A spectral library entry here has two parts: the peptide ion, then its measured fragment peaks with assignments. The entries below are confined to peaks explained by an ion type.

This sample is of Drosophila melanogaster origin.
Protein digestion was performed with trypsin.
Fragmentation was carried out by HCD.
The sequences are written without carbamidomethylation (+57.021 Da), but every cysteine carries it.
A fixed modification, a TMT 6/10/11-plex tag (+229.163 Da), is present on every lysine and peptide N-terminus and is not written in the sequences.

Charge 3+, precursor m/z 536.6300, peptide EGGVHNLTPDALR
* [110.0716,100] Imm-H
* [112.0873,2] Imm-R-NH3
* [157.1339,2] AL-CO internal
* [158.0928,4] y1-NH3
* [175.1194,20] y1
* [185.0926,2] PD-CO internal
* [185.1289,2] AL internal
* [199.1082,2] TP internal
* [200.1398,3] NL-CO internal
* [213.0874,6] PD internal
* [228.1346,1] NL internal
* [230.1705,8] intact tag
* [252.1095,6] HN internal
* [271.1769,3] y2-NH3
* [284.1247,9] PDA internal
* [286.1646,2] y5²⁺
* [288.2039,2] y2
* [331.2187,2] a1
* [342.2154,2] y3-NH3
* [355.1963,21] b5²⁺
* [359.2134,3] b1
* [359.2409,23] y3
* [385.1727,1] TPDA internal
* [393.2336,3] y7²⁺
* [397.2094,2] PDAL internal
* [398.2202,3] b2-H2O
* [403.2128,2] b6-H2O²⁺
* [412.2179,19] b6²⁺
* [416.2355,3] b2
* [445.2620,4] a3
* [457.2419,2] y4-NH3
* [468.7598,2] b7²⁺
* [473.2574,32] b3
* [474.2681,4] y4
* [544.3311,36] a4
* [554.2944,5] y5-NH3
* [571.3211,23] y5
* [572.3260,56] b4
* [672.3691,9] y6
* [681.3907,2] a5
* [709.3853,4] b5
* [785.4531,8] y7
* [882.4702,3] y8-NH3
* [899.4964,9] y8
Confidence: very strong, 99%